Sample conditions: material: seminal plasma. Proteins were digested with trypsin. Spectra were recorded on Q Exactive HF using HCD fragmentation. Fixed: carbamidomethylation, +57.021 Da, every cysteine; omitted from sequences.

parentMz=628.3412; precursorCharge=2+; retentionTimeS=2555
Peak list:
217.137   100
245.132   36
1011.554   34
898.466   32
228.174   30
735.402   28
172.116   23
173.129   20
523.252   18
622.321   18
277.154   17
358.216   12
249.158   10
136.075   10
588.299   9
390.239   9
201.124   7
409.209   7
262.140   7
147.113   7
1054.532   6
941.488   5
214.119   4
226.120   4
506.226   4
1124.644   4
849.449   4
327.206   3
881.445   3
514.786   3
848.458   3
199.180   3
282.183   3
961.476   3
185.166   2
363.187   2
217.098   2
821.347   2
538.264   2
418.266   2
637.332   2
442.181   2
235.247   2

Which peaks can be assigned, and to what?
  147.113 y1
  262.140 y2
  409.209 y3
  523.252 y4
  622.321 y5
  735.402 y6
  898.466 y7
  1011.554 y8
  1124.644 y9
  245.132 b2
  358.216 b3
  506.226 y4-NH3
  881.445 y7-NH3
  217.137 a2
  214.119 int VN
  249.158 int LY-CO
  277.154 int LY
  390.239 int ILY
  136.075 imm(Y)

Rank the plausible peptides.
MILYLVNFDK
Est. probability: 99%

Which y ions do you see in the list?
y1, y2, y3, y4, y5, y6, y7, y8 and y9.

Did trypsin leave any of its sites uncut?
Missed cleavages: none.

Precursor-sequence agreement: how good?
The expected m/z is 628.3414, making the error -0.3 ppm.

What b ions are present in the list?
b2 and b3.